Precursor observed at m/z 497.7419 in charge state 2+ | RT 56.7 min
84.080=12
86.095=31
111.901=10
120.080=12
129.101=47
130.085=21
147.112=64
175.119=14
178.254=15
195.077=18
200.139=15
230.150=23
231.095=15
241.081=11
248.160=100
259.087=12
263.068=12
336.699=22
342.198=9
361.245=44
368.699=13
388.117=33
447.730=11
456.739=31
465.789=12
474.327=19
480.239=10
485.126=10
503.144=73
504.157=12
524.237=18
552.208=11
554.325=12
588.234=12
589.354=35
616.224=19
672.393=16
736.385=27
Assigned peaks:
  147.11 y(1)
  248.16 y(2)
  361.25 y(3)
  474.33 y(4)
  589.35 y(5)
  736.39 y(6)
  368.70 y(6)++
  259.09 b(2)
  129.10 y(1)-H2O
  130.09 y(1)-NH3
  230.15 y(2)-H2O
  672.39 y(6)-CH4SO
  336.70 y(6)-CH4SO++
  241.08 b(2)-H2O
  388.12 b(3)-H2O
  503.14 b(4)-H2O
  616.22 b(5)-H2O
  231.10 a(2)
  263.07 M(+15.99)D internal
  342.20 DLI internal
  84.08 imm K-NH3
  86.10 imm L/I
Peptide call: EEM(+15.99)DLITK
Confidence in the match: very strong, 99%
Mods: oxidation on M3
Elemental formula: C41H71N9O17S
Error: +0.4 ppm
Backbone bonds with an ion: 6 of 7
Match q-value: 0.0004
Precursor neutral mass: 993.469 Da
Order not fixed by the main ion series: none

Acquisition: Experimental condition: organism: Saccharomyces cerevisiae. Proteolysis: trypsin. The experiment used HCD for fragmentation.